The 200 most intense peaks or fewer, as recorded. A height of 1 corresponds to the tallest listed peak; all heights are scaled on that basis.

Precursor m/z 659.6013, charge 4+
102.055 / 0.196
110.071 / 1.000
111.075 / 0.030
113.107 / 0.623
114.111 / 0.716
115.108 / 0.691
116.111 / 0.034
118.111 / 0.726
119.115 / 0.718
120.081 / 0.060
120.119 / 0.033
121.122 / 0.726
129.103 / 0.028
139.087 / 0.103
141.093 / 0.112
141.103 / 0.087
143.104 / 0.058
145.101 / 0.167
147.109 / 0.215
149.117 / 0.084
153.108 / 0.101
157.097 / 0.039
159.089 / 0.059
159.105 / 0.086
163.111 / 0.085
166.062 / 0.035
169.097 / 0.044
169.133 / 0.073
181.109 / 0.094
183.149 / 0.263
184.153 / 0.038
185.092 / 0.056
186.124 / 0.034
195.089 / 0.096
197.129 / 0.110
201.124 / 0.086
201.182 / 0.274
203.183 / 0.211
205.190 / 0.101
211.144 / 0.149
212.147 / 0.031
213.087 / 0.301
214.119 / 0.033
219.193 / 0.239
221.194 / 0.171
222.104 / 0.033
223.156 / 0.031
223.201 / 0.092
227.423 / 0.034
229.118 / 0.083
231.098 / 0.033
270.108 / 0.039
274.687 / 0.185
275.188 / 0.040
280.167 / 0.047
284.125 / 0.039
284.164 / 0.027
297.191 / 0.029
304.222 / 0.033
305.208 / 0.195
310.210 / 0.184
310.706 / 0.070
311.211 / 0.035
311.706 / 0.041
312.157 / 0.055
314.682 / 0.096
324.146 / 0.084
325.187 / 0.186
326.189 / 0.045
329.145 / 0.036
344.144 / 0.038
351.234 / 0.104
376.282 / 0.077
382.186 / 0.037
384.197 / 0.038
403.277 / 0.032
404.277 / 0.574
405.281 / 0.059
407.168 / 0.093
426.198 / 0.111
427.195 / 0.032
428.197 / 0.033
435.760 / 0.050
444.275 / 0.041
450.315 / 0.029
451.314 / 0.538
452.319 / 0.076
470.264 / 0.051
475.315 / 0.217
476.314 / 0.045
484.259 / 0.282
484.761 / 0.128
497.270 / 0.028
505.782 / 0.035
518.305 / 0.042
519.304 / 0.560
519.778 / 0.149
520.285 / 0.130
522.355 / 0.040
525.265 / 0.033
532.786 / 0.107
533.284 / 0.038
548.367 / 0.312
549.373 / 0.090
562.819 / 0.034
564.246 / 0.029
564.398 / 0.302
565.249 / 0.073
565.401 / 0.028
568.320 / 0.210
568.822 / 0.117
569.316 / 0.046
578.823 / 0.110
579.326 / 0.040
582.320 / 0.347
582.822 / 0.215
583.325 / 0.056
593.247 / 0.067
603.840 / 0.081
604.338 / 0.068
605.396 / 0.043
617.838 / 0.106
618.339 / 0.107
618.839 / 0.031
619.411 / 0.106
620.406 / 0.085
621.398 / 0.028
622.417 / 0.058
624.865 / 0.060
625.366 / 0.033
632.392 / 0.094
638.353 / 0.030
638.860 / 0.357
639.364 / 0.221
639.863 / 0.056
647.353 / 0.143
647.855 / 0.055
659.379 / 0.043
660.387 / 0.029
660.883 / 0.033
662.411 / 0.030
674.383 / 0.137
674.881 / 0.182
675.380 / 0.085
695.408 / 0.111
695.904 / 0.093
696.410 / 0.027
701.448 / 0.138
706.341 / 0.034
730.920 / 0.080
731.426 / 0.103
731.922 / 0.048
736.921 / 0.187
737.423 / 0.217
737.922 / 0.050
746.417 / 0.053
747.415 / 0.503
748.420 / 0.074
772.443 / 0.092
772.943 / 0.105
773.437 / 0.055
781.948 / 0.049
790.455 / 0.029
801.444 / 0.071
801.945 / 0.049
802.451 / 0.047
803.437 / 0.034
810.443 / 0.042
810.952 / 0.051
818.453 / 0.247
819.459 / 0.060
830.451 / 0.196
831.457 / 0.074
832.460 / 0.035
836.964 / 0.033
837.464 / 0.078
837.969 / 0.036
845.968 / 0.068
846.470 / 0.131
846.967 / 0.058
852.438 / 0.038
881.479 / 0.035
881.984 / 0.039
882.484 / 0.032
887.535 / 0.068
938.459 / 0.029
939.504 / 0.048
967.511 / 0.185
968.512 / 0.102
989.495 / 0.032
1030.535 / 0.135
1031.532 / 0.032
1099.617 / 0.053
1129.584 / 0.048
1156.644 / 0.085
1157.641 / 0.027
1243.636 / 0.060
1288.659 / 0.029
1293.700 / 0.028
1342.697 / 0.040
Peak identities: 110.071 (imm H), 111.075 (imm H isotope), 113.107 (reporter), 114.111 (reporter), 115.108 (reporter), 116.111 (reporter), 118.111 (reporter), 119.115 (reporter), 120.119 (reporter), 121.122 (reporter), 159.089 (imm W), 270.108 (int. GPD), 284.125 (int. DAP), 329.145 (int. DVN), 344.144 (int. DID), 351.234 (y3++), 376.282 (a1), 404.277 (b1), 405.281 (b1 isotope), 407.168 (int. HGPD), 426.198 (int. PDVN), 435.760 (y4-NH3++), 444.275 (y4++), 451.314 (y1), 452.319 (y1 isotope), 519.304 (b2), 525.265 (int. PDVNV), 564.398 (y2), 565.401 (y2 isotope), 578.823 (y7++), 579.326 (y7++ isotope), 632.392 (b3), 638.353 (y8-H2O++), 647.353 (y8++), 647.855 (y8++ isotope), 701.448 (y3), 747.415 (b4), 748.420 (b4 isotope), 790.455 (a5), 803.437 (y11++), 818.453 (b5), 819.459 (b5 isotope), 852.438 (y12-NH3++), 887.535 (y4), 1030.535 (b7), 1031.532 (b7 isotope), 1099.617 (y6), 1129.584 (b8), 1156.644 (y7), 1157.641 (y7 isotope), 1243.636 (b9), 1293.700 (y8), 1342.697 (b10)
Candidate: [+304.2054]-VDIDAPDVNVHGPDWHLK[+304.2054] (confidence 0.99)
PTMs: an iTRAQ 8-plex tag on the N-terminus and an iTRAQ 8-plex tag on K18; Molecular formula: C105[13C]14H183N31[15N]2O34; Precursor mass error: -9.7 ppm; Matched intensity: 44%; Backbone bonds with an ion: 15 of 17; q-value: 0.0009; Observed mass: 2634.376 Da

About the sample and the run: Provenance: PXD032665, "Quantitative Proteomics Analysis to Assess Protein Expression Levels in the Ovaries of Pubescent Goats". Biological source: Capra hircus. Recorded for this sample: strain: Anhui white goat; material: ovary; itraq mix: prepubertal and pubertal ovaries. Cleavage enzyme: trypsin. The spectra were recorded on Q Exactive HF.